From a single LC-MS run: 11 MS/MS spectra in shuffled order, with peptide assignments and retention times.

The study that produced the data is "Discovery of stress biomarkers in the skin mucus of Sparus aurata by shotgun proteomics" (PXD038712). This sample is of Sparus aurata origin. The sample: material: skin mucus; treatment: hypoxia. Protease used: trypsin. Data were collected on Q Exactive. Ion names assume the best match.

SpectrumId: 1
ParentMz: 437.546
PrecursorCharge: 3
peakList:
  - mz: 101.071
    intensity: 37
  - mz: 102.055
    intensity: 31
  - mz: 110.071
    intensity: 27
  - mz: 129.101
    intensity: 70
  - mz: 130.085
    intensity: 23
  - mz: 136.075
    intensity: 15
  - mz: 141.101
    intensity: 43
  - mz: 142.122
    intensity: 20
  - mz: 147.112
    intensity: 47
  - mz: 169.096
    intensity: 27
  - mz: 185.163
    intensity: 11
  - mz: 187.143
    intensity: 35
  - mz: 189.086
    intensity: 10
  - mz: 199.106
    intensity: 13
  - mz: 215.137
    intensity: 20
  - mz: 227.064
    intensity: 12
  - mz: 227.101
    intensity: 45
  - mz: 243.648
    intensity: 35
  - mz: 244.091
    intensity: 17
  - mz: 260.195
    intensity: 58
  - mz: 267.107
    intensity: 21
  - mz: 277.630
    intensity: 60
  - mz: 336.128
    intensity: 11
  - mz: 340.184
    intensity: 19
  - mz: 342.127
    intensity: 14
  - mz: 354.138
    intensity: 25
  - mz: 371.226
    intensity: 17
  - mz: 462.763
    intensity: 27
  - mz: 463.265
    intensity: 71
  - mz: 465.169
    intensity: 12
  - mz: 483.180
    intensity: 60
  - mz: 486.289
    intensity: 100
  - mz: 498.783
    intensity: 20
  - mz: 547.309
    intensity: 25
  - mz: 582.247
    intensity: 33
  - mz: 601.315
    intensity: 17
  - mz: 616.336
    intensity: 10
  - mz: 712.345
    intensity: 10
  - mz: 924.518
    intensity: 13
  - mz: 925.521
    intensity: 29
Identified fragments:
mz,ion
147.11,y1
260.20,y2
486.29,y4
243.65,y4++
601.32,y5
354.14,b3
483.18,b4
582.25,b5
129.10,y1-H2O
130.09,y1-NH3
371.23,y3-H2O
712.35,y6-NH3
336.13,b3-H2O
465.17,b4-H2O
189.09,a2
199.11,int(PE-CO)
227.10,int(PE)
244.09,int(QD)
267.11,int(EH)
340.18,int(PEL)
342.13,int(DPE)
101.07,imm. Q
102.06,imm. E
110.07,imm. H
Assignment: SEHEVQDPELK
Confidence: almost certain
tR = 23.5 min

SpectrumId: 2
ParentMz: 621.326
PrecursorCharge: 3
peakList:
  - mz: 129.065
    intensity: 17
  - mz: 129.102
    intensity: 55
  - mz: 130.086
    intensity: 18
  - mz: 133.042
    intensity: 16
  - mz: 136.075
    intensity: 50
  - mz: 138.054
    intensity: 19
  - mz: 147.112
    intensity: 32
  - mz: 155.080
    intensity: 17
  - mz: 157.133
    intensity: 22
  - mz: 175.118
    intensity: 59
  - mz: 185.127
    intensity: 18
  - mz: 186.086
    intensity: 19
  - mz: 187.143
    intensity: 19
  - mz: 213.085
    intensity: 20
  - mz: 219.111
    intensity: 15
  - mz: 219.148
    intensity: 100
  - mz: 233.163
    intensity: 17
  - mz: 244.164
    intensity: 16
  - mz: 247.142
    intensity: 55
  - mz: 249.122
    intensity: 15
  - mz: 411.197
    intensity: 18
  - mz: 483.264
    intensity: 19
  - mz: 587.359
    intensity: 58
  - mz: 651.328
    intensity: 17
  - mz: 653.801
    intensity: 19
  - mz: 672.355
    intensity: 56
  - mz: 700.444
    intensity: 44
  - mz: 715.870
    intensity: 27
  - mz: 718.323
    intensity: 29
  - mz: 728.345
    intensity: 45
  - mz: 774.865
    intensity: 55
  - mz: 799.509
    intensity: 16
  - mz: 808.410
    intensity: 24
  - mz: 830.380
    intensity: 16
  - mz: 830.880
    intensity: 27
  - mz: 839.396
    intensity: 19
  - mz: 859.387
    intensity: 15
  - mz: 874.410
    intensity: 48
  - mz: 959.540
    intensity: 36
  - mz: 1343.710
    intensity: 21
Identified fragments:
mz,ion
147.11,y1
587.36,y5
700.44,y6
799.51,y7
959.54,y8
1343.71,y12
672.36,y12++
715.87,y13++
808.41,y15++
247.14,b2
129.10,y1-H2O
130.09,y1-NH3
219.15,a2
186.09,int(AN)
213.09,int(PD)
219.11,int(FA)
133.04,imm. C(cam)
Assignment: VFANSPDTAC(cam)VIGLNRK
Confidence: almost certain
tR = 75.4 min

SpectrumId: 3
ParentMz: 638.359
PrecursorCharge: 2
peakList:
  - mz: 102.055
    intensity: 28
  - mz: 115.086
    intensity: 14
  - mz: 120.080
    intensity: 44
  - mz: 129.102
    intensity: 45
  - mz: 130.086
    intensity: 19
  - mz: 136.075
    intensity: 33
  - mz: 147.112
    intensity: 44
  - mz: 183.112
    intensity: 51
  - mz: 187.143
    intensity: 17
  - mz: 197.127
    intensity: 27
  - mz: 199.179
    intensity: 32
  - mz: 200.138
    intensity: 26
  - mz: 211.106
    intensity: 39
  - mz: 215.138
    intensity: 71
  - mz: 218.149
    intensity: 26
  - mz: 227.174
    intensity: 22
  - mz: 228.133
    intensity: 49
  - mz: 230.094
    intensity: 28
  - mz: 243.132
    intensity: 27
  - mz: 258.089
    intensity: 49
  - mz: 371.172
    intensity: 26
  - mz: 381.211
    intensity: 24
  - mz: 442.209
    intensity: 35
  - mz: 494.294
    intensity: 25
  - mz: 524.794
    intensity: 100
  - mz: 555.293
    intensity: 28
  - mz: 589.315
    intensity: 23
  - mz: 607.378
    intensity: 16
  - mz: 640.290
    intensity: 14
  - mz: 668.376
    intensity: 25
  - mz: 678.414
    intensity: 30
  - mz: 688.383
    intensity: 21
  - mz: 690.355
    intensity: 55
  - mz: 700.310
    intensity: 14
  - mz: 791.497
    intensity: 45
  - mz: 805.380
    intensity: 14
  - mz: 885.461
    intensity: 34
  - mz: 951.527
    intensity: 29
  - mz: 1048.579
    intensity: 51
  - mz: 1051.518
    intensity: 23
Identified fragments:
mz,ion
147.11,y1
218.15,y2
381.21,y3
494.29,y4
607.38,y5
678.41,y6
791.50,y7
951.53,y8
1048.58,y9
524.79,y9++
228.13,b2
129.10,y1-H2O
130.09,y1-NH3
211.11,b2-NH3
200.14,a2
199.18,int(IL-CO)
227.17,int(IL)
230.09,int(PC(cam)-CO)
258.09,int(PC(cam))
371.17,int(PC(cam)L)
442.21,int(PC(cam)LA)
555.29,int(PC(cam)LAI)
668.38,int(PC(cam)LAIL)
136.08,imm. Y
Assignment: LNPC(cam)LAILYAK
Confidence: almost certain
tR = 108.8 min

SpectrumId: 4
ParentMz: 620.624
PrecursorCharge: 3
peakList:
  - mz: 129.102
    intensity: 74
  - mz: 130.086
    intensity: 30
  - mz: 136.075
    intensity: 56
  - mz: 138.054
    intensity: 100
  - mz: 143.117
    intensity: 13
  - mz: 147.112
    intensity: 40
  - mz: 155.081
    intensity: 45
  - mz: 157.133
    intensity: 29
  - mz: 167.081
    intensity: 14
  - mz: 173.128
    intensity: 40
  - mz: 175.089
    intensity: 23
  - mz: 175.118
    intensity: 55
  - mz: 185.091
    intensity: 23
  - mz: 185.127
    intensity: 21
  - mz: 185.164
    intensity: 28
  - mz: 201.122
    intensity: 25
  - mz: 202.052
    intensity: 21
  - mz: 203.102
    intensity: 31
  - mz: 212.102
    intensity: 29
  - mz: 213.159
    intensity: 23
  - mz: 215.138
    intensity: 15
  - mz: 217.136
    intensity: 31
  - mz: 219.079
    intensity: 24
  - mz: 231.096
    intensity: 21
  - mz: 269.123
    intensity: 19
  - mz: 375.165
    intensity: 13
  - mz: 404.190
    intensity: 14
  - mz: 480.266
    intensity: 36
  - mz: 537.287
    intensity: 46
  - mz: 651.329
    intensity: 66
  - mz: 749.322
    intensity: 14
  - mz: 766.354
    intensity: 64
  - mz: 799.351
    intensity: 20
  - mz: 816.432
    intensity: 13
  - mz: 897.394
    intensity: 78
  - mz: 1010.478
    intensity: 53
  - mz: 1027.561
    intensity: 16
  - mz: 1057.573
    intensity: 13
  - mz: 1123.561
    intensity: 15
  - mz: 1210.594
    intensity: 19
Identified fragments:
mz,ion
175.12,y1
480.27,y4
537.29,y5
651.33,y6
766.35,y7
897.39,y8
1010.48,y9
1123.56,y10
1210.59,y11
219.08,b2
749.32,y7-NH3
375.17,y7-NH3++
155.08,b2-CH4SO
212.10,b3-CH4SO
173.13,int(SI-CO)
201.12,int(SI)
269.12,int(GPN)
136.08,imm. Y
Assignment: AM(ox)GPNYSIIMDNGPAHR
Confidence: almost certain
tR = 84.7 min

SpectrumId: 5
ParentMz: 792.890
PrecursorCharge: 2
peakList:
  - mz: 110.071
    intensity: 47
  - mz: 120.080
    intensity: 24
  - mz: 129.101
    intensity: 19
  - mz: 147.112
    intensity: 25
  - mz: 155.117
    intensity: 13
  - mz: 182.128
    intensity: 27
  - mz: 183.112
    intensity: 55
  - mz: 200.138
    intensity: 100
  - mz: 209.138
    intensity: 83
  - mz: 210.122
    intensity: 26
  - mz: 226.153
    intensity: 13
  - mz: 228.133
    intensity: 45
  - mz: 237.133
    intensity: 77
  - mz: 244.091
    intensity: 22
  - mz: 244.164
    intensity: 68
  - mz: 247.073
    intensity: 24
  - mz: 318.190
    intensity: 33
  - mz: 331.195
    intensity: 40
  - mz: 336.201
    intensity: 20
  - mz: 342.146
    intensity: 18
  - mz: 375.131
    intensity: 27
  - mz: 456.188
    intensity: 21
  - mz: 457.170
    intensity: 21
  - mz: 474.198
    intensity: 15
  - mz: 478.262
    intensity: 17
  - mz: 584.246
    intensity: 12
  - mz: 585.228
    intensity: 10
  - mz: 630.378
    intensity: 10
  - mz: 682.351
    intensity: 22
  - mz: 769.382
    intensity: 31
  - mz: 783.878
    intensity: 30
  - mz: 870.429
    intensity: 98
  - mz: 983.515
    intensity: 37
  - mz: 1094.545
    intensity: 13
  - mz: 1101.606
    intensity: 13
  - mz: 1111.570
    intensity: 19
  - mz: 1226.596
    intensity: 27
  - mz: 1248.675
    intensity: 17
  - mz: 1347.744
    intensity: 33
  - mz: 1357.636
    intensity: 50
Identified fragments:
mz,ion
147.11,y1
244.16,y2
331.20,y3
478.26,y4
682.35,y6
769.38,y7
870.43,y8
983.52,y9
1111.57,y10
1226.60,y11
1357.64,y12
228.13,b2
474.20,b4
129.10,y1-H2O
226.15,y2-H2O
1094.55,y10-NH3
210.12,b2-H2O
342.15,b3-NH3
456.19,b4-H2O
457.17,b4-NH3
584.25,b5-H2O
585.23,b5-NH3
200.14,a2
783.88,parent-H2O++
244.09,int(DQ)
247.07,int(MD)
375.13,int(MDQ)
120.08,imm. F
Assignment: QVMDQITSGFFSPK
Confidence: almost certain
tR = 122.9 min

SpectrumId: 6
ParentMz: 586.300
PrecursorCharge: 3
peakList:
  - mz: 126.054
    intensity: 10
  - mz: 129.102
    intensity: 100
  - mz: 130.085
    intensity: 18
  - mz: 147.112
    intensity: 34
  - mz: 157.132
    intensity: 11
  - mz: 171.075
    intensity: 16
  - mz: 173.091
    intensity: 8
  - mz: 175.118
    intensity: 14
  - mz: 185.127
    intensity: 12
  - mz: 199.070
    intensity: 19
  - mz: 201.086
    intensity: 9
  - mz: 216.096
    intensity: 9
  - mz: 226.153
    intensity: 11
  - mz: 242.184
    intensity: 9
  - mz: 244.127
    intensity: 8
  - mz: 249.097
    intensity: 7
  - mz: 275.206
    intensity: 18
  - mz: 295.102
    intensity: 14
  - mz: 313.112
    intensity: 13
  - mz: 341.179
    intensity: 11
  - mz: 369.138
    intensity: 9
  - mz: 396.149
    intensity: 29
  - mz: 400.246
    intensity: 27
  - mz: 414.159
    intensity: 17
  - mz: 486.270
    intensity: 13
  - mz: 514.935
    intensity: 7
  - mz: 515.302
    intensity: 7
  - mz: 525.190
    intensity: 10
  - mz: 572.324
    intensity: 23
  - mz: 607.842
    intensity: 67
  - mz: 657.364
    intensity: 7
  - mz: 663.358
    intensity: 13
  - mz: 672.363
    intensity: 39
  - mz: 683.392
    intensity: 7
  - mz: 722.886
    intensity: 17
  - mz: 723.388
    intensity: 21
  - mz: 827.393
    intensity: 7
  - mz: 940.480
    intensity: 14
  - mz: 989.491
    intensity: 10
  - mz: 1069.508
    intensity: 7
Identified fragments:
mz,ion
147.11,y1
275.21,y2
515.30,y8++
572.32,y9++
607.84,y10++
672.36,y11++
722.89,y12++
199.07,b2
313.11,b3
414.16,b4
129.10,y1-H2O
130.09,y1-NH3
663.36,y11-H2O++
295.10,b3-H2O
396.15,b4-H2O
525.19,b5-H2O
171.08,a2
173.09,int(EA-CO)
201.09,int(EA)
216.10,int(NT)
242.18,int(LK)
723.39,y12++ iso1
Assignment: (pyro)-QSNTEANQREEVLKK
Confidence: almost certain
tR = 24.2 min

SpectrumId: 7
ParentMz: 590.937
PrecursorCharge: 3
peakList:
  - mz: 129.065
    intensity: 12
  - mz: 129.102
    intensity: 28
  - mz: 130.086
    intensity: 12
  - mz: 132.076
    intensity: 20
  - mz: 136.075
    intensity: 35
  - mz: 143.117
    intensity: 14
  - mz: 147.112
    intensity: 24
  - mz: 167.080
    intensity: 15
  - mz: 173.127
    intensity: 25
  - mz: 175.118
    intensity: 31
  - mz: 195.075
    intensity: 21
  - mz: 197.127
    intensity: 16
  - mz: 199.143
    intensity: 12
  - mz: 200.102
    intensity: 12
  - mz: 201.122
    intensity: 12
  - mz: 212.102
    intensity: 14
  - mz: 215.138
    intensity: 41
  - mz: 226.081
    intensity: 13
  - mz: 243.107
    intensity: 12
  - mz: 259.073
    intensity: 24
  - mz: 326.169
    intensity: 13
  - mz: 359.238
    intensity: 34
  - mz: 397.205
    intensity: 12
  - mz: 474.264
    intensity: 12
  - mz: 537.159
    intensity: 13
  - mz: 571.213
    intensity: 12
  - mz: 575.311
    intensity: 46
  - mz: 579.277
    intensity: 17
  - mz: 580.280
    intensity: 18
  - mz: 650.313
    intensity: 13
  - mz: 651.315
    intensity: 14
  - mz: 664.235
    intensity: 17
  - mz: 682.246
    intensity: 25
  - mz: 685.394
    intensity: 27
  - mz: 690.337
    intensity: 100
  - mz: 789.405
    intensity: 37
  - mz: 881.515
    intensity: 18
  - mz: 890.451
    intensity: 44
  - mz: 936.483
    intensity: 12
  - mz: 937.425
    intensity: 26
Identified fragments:
mz,ion
175.12,y1
359.24,y3
474.26,y4
575.31,y5
690.34,y6
789.41,y7
890.45,y8
682.25,b5
212.10,b2-CH4SO
259.07,b2-NH3
537.16,b4-NH3
664.24,b5-H2O
173.13,int(TV-CO)
200.10,int(QA)
201.12,int(TV)
136.08,imm. Y
Assignment: QM(ox)YDQAQTVDTDALR
Confidence: almost certain
tR = 57.1 min

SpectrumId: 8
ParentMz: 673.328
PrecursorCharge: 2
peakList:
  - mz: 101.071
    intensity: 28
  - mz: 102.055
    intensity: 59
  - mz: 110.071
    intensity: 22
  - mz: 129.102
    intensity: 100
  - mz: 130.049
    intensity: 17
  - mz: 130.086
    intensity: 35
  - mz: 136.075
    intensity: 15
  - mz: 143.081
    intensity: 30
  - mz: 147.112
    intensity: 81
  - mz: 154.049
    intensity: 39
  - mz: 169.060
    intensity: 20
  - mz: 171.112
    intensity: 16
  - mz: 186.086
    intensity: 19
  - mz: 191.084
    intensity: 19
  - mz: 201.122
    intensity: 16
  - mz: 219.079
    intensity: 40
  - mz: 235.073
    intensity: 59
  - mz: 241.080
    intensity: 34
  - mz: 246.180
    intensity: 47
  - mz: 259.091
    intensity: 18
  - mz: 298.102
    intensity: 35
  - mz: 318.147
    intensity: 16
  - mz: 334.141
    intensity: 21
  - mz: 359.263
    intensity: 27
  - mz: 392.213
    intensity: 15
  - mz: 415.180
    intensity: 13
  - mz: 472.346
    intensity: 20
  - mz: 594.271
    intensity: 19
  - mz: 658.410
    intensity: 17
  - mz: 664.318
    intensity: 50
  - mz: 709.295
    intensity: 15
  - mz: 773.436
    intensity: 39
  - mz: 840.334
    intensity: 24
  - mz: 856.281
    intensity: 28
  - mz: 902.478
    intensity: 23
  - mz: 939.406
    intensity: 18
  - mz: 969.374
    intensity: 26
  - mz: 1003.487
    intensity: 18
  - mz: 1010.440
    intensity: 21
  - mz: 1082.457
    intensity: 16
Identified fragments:
mz,ion
147.11,y1
246.18,y2
359.26,y3
472.35,y4
658.41,y6
773.44,y7
902.48,y8
186.09,b2
129.10,y1-H2O
130.09,y1-NH3
169.06,b2-NH3
298.10,b3-NH3
969.37,b9-H2O
1082.46,b10-H2O
101.07,a1
664.32,parent-H2O++
241.08,int(EE-H2O)
259.09,int(EE)
415.18,int(DADI)
102.06,imm. E
Assignment: QGEEEDADIIVK
Confidence: almost certain
Another precursor seems to contribute: SM(ox)VAVMDSDSTGK (2+), giving b2 235.07, b3 334.14, y4 392.21, y6 594.27, y7 709.30, y8 840.33, y9 939.41, y10 1010.44
tR = 51.1 min

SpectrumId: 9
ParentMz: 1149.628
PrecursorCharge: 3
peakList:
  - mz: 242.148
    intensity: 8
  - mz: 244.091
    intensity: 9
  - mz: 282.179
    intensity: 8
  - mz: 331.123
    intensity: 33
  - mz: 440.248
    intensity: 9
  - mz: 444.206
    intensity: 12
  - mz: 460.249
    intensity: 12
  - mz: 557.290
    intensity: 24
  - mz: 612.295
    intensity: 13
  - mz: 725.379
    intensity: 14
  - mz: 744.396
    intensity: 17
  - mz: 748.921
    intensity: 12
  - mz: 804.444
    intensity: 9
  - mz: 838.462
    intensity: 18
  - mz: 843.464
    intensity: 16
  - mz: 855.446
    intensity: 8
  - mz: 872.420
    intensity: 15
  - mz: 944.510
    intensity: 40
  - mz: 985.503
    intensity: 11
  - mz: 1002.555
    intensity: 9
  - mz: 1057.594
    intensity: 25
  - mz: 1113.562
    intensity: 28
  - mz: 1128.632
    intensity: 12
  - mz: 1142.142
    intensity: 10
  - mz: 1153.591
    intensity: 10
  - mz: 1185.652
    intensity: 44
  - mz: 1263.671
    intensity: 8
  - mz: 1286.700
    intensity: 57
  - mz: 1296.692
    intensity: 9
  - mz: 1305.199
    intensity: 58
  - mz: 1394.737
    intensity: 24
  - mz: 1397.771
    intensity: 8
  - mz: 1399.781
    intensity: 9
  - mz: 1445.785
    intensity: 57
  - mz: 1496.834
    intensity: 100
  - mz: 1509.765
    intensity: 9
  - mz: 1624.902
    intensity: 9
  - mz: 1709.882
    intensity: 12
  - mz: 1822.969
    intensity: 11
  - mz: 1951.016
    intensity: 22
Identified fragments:
mz,ion
460.25,y4
744.40,y7
843.46,y8
944.51,y9
1057.59,y10
1128.63,y11
1185.65,y12
1286.70,y13
1399.78,y14
1496.83,y15
748.92,y15++
1624.90,y16
1142.14,y21++
1305.20,y24++
1445.79,y27++
557.29,b5
725.38,b7
838.46,b8
1709.88,b15
855.45,b15++
1822.97,b16
1951.02,b17
804.44,y16-NH3++
1296.69,y24-NH3++
242.15,int(IQ)
244.09,int(QD)
282.18,int(PAL)
331.12,int(SQD)
440.25,int(QPIT)
444.21,int(LSQD)
Assignment: ILSQDPALPNDRLFEIQPITGAITVNAVGLDR
Confidence: almost certain
tR = 144.4 min

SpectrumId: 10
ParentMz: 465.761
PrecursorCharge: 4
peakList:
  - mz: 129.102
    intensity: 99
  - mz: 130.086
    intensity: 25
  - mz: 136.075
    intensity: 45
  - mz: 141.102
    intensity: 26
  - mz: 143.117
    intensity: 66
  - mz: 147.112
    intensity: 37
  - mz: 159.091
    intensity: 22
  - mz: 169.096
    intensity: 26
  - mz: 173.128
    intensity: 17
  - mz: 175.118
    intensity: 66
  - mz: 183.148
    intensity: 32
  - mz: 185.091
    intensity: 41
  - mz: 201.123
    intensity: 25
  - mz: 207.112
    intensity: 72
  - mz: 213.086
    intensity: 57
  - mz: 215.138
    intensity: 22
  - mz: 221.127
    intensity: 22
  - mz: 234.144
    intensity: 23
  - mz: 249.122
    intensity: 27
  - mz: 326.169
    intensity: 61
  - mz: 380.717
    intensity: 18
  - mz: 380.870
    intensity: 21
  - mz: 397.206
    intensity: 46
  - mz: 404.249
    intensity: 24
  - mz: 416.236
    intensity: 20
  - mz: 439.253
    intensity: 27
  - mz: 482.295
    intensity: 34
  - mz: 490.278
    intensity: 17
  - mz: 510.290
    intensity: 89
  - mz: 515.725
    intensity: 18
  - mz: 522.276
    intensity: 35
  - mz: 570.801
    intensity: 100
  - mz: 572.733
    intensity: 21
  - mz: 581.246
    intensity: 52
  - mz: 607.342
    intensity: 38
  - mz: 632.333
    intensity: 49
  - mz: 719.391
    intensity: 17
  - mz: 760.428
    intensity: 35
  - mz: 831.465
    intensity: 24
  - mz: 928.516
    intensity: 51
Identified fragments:
mz,ion
175.12,y1
632.33,y5
760.43,y6
380.72,y6++
831.47,y7
416.24,y7++
928.52,y8
522.28,y9++
570.80,y10++
380.87,y10+++
169.10,b2
397.21,b4
510.29,b5
607.34,b6
141.10,a2
482.30,a5
185.09,int(PD-CO)
213.09,int(PD)
326.17,int(PLD)
439.25,int(PLDI)
Assignment: APLDIPIPDPAKEEAKR
Confidence: almost certain
tR = 87.4 min

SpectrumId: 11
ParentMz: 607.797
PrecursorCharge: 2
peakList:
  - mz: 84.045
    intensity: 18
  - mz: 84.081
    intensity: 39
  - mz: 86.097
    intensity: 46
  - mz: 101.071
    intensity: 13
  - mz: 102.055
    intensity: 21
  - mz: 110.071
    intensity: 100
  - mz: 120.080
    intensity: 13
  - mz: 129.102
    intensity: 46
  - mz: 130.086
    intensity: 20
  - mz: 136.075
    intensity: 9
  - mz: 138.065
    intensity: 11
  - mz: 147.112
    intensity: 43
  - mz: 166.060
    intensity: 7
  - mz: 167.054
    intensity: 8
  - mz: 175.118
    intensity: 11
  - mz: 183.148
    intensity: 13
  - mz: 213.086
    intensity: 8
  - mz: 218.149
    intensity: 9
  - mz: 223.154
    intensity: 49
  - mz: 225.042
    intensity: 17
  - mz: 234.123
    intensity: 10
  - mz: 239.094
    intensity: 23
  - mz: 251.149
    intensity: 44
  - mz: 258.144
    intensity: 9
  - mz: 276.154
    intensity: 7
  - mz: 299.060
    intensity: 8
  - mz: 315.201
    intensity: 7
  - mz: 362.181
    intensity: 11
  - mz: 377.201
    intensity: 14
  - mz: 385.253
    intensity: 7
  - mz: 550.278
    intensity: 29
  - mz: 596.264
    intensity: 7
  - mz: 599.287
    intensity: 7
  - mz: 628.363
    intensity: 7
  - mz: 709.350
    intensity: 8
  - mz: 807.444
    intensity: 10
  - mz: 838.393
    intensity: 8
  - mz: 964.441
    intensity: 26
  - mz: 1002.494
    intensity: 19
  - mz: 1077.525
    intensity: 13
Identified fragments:
mz,ion
147.11,y1
276.15,y2
377.20,y3
964.44,y8
1077.53,y9
251.15,b2
596.26,b5
709.35,b6
838.39,b7
129.10,y1-H2O
130.09,y1-NH3
258.14,y2-H2O
362.18,b3-H2O
223.15,a2
599.29,parent-NH3++
84.05,imm. E-H2O
84.08,imm. K-NH3
86.10,imm. L/I
102.06,imm. E
110.07,imm. H
Assignment: HLESELETEK
Confidence: almost certain
tR = 26.1 min